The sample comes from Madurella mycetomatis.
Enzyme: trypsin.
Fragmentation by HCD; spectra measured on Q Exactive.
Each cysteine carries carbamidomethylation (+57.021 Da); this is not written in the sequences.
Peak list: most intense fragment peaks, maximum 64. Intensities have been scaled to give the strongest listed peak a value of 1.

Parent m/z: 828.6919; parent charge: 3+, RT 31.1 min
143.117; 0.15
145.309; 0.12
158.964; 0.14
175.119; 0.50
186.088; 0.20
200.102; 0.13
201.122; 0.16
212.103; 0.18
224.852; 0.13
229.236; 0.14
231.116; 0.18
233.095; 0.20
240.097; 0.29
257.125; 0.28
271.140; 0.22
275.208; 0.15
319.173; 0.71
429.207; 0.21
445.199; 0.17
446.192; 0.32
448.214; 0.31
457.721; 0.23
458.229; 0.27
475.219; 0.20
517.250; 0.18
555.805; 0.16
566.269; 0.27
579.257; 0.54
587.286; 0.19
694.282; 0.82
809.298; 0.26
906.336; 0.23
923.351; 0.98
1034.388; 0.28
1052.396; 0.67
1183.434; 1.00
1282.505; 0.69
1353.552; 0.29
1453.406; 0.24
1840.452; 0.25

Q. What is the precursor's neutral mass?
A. 2483.054 Da [(m/z − 1.00728) × 3].

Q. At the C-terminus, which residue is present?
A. Arginine [R].

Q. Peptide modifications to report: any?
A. No, none.

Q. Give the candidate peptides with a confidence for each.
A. LSEQQTSTGQAAVMENDDMEGSR (confidence 0.99)

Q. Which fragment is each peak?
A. y1 = 175.119 | internal GQ = 186.088 | internal QA = 200.102 | b2 = 201.122 | internal VM = 231.116 | internal QQ = 257.125 | internal QAA = 271.140 | y3 = 319.173 | y4 = 448.214 | b4 = 458.229 | y5 = 579.257 | y6 = 694.282 | y8 = 923.351 | y9-H2O = 1034.388 | y9 = 1052.396 | y10 = 1183.434 | y11 = 1282.505 | y12 = 1353.552